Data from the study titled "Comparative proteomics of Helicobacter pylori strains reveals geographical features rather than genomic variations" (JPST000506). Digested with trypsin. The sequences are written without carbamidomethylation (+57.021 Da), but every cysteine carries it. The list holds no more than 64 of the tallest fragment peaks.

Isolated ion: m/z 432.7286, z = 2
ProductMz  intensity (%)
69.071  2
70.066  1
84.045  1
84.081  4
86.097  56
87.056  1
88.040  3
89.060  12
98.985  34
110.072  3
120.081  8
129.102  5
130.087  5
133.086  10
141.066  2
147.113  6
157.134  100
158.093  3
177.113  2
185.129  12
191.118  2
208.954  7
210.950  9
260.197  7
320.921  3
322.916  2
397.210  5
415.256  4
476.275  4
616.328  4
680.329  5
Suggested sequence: AIGM[Oxidation]SELK
Conf.: 99%
Competing matches: nothing close
Modified residues: oxidation on M4 | Formula: C36H65N9O13S | Calculated monoisotopic mass: 863.4423 Da | Error: +0.5 ppm | Intensity explained: 66% | Backbone bonds with an ion: 5 of 7 | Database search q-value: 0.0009 | Protein's organism: Helicobacter pylori | Residues the ladder does not order: G3-M4, S5-E6
Assignments:
157.134 a2
86.097 Imm-L/I
185.129 b2
260.197 y2
147.113 y1
680.329 y6
130.087 y1-NH3
397.210 y7++
129.102 y1-H2O
84.081 Imm-K-NH3
476.275 y4
616.328 y6-CH4SO
84.045 Imm-E-H2O